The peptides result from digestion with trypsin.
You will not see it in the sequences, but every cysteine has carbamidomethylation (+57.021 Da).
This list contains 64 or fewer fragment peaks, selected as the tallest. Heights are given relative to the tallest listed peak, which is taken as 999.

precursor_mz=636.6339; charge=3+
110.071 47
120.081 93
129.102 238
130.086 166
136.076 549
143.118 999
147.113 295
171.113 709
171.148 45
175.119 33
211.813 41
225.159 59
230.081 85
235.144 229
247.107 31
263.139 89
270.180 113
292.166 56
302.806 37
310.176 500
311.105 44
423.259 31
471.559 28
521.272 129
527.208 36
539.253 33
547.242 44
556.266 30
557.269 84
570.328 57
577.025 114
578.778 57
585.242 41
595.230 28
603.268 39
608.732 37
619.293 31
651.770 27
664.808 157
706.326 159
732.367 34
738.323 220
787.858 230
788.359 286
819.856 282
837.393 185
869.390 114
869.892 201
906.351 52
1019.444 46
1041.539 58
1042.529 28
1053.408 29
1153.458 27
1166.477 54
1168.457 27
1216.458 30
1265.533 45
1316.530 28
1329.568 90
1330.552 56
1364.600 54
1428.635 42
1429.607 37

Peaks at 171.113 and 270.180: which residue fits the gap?
Difference 99.067, in line with valine (V) (residue mass 99.068).

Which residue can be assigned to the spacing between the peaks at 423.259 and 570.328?
Gap 147.069: phenylalanine (F), residue mass 147.068.

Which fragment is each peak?
147.113 -> y1 | 310.176 -> y2 | 423.259 -> y3 | 570.328 -> y4 | 1041.539 -> y8 | 521.272 -> y8++ | 578.778 -> y9++ | 664.808 -> y11++ | 738.323 -> y12++ | 819.856 -> y13++ | 869.390 -> y14++ | 171.113 -> b2 | 270.180 -> b3 | 129.102 -> y1-H2O | 130.086 -> y1-NH3 | 292.166 -> y2-H2O | 706.326 -> y12-CH4SO++ | 787.858 -> y13-CH4SO++ | 837.393 -> y14-CH4SO++ | 619.293 -> b6-H2O | 143.118 -> a2 | 235.144 -> internal VY-CO | 263.139 -> internal VY | 311.105 -> internal YM[Oxidation] | 120.081 -> imm. F | 136.076 -> imm. Y | 788.359 -> y13-CH4SO++ isotope | 869.892 -> y14++ isotope

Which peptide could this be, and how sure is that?
AVVYM[Oxidation]GDDERGEFIYK
Probability correct: 99%

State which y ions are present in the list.
y1, y2, y3, y4, y8, y9, y11, y12, y13 and y14.